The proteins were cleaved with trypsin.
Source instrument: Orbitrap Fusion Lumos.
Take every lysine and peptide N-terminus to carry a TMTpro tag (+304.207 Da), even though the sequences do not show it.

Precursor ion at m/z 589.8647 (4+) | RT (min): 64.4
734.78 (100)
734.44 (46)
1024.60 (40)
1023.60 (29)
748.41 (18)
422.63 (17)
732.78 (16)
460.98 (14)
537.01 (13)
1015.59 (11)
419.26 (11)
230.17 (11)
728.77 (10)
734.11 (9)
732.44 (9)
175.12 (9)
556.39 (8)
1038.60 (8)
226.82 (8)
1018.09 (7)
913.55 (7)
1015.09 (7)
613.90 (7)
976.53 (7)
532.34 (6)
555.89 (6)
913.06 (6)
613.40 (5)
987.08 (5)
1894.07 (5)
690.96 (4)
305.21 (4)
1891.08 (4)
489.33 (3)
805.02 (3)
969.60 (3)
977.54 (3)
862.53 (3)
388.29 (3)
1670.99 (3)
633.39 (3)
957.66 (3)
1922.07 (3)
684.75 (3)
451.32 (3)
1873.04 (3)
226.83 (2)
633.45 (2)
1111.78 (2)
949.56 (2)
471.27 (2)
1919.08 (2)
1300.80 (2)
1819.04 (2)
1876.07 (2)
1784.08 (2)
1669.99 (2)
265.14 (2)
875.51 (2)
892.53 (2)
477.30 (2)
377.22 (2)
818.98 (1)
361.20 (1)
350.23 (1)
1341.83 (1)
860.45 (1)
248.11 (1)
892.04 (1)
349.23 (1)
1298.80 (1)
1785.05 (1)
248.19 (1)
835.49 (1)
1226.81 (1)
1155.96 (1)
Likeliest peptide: NITDIDDKIIKR
Estimated confidence: 99%
Precursor mass error: -0.4 ppm | Share of listed intensity explained: 24% | Cleavages seen: 9 of 11 | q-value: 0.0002 | Neutral mass: 2355.430 Da | Order not fixed by the main ion series: I5-D6, K8-I9
Fragment assignments:
175.12: y1
633.45: y5(2+)
422.63: y5(3+)
690.96: y6(2+)
460.98: y6(3+)
805.02: y8(2+)
537.01: y8(3+)
862.53: y9(2+)
913.06: y10(2+)
969.60: y11(2+)
419.26: b1
532.34: b2
633.39: b3
748.41: b4
976.53: b6
818.98: b9(2+)
875.51: b10(2+)
305.21: intact tag
913.55: y10(2+) iso1